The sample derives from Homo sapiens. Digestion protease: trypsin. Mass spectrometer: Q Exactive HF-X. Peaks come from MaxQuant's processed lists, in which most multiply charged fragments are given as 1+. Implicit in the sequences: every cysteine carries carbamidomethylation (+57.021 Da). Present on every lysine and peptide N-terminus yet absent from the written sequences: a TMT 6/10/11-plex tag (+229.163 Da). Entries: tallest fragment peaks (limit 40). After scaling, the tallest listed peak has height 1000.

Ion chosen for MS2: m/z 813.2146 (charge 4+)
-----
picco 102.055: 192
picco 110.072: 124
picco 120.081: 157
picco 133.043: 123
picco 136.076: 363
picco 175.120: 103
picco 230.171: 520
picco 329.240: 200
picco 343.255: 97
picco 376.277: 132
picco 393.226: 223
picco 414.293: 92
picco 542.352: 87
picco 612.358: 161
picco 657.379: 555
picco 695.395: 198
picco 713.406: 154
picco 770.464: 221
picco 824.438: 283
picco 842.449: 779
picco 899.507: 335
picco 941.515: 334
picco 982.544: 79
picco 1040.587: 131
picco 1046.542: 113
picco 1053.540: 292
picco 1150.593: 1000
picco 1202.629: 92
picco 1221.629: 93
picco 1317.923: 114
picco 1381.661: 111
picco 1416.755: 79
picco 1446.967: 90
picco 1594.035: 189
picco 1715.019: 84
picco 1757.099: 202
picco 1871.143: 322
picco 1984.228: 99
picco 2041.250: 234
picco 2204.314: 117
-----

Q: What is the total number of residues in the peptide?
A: 19 residues long.

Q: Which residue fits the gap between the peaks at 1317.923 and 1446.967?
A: The residue mass of glutamate (E) is 129.043, which matches the gap of 129.044.

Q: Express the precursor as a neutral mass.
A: Mass (neutral) 3248.829 Da, computed as (m/z − 1.00728) × 4.

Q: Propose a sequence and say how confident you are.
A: IAQDLEM(ox)YGINYFEIKNKK
Estimated probability: 99%

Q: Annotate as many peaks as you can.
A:
immonium E 102.055
immonium F 120.081
immonium Y 136.076
intact tag 230.171
b1 343.255
y1 376.277
b2 414.293
b3 542.352
b4 657.379
b5 770.464
b6 899.507
b7-CH4SO 982.544
b7 1046.542
b9-CH4SO 1202.629
y5 1317.923
y6 1446.967
y7 1594.035
y8 1757.099
y9 1871.143
y10 1984.228
y11 2041.250
y12 2204.314

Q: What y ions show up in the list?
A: y1, y5, y6, y7, y8, y9, y10, y11 and y12.

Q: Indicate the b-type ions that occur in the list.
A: b1, b2, b3, b4, b5, b6 and b7.